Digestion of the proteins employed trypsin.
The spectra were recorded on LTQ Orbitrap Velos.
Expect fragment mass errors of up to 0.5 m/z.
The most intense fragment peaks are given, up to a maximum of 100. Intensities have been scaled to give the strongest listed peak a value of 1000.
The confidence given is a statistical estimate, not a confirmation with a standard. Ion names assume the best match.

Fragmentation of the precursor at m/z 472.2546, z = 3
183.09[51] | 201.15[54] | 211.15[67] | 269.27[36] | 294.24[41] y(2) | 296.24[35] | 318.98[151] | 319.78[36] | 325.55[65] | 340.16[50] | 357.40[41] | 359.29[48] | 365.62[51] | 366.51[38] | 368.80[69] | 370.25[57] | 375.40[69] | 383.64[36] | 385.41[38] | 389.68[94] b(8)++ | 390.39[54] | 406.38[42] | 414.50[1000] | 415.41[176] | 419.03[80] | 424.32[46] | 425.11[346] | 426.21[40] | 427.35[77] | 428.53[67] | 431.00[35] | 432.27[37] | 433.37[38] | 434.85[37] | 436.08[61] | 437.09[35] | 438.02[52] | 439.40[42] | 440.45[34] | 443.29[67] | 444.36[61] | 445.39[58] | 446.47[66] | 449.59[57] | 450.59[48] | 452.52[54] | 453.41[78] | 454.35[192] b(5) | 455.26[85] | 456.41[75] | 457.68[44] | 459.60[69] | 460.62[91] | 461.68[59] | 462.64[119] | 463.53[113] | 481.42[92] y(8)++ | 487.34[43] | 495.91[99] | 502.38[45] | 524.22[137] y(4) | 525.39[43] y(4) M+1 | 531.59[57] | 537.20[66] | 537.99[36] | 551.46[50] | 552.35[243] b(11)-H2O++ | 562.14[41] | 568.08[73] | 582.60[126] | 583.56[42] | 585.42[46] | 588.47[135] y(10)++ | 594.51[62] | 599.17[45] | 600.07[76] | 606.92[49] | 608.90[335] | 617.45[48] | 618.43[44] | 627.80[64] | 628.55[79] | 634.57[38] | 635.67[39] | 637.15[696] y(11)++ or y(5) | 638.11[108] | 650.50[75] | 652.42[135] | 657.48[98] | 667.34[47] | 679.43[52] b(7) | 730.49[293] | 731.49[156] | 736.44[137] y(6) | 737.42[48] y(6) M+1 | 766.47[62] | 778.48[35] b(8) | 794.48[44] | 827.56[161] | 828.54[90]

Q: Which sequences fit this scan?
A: AAPLTPQVIDDFK
How sure: 99%

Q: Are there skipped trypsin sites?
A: No site was missed.

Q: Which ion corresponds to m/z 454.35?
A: That's b(5) at m/z 454.35, in other words the first 5 residues (AAPLT), charge 1+.

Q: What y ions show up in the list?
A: y2, y4, y6, y8 and y10.